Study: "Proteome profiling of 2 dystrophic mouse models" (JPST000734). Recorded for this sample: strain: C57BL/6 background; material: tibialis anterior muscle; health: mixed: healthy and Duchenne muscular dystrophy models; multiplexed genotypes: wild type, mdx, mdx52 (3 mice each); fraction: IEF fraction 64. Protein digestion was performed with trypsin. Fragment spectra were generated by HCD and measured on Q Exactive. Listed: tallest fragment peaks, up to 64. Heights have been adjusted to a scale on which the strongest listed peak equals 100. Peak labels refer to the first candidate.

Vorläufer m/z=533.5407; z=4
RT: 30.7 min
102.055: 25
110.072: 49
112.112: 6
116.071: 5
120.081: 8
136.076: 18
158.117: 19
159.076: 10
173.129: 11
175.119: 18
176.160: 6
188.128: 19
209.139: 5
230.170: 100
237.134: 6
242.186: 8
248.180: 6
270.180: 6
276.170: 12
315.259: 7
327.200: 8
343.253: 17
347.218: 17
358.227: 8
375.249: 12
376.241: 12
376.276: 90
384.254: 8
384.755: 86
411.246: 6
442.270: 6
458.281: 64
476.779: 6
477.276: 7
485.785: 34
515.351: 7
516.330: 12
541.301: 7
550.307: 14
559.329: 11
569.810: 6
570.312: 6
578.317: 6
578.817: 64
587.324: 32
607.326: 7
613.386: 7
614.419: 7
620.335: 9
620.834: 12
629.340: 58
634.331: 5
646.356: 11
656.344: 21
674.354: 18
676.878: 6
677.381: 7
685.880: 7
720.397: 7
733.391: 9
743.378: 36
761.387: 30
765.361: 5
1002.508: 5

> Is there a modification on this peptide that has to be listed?
Yes. On the peptide: a TMT 6/10/11-plex tag on the N-terminus and a TMT 6/10/11-plex tag on K15.

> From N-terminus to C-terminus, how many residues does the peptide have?
It has 15 residues.

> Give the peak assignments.
  376.276 y1
  384.755 y4++
  442.270 y5++
  485.785 y6++
  550.307 y7++
  578.817 y8++
  629.340 y9++
  685.880 y10++
  343.253 b1
  458.281 b2
  587.324 b3
  674.354 b4
  761.387 b5
  515.351 y2-NH3
  614.419 y3-NH3
  376.241 y4-NH3++
  476.779 y6-H2O++
  477.276 y6-NH3++
  541.301 y7-H2O++
  569.810 y8-H2O++
  620.335 y9-H2O++
  676.878 y10-H2O++
  720.397 y11-H2O++
  656.344 b4-H2O
  743.378 b5-H2O
  315.259 a1
  559.329 a3
  646.356 a4
  733.391 a5
  159.076 int. TG
  209.139 int. HV-CO
  237.134 int. HV
  102.055 imm(E)
  110.072 imm(H)
  230.170 tag ion
  570.312 y8-H2O++ M+1
  620.834 y9-H2O++ M+1
  677.381 y10-H2O++ M+1

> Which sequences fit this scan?
- [+229.1629]-IDESSLTGESDHVRK[+229.1629] | very high, 99%

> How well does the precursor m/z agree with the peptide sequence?
Against the calculated m/z of 533.5403, the error is +0.7 ppm.

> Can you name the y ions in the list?
y1, y4, y5, y6, y7, y8, y9 and y10.

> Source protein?
Calcium-transporting ATPase (Atp2b3, Q0VF55), residues 239 to 253.